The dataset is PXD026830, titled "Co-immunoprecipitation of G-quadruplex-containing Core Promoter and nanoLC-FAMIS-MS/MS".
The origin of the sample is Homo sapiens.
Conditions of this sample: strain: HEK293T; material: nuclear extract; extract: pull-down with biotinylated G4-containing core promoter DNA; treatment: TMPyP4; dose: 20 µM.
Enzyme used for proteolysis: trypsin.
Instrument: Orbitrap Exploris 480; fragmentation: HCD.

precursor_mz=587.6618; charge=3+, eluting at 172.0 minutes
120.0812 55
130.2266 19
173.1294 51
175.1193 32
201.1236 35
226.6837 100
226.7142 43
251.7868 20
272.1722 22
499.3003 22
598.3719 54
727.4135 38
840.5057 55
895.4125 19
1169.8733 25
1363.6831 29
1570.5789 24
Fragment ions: 175.1193 y1, 272.1722 y2, 499.3003 y4, 598.3719 y5, 727.4135 y6, 840.5057 y7, 201.1236 b2, 173.1294 a2, 120.0812 F immonium
Candidate: TVFAQFGAVLEVNIPR
How sure: 0.90
Calculated mass: 1759.9621 Da; Precursor error: +0.8 ppm; Intensity explained: 57%; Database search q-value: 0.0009; Protein's organism: Homo sapiens; Observed mass: 1759.964 Da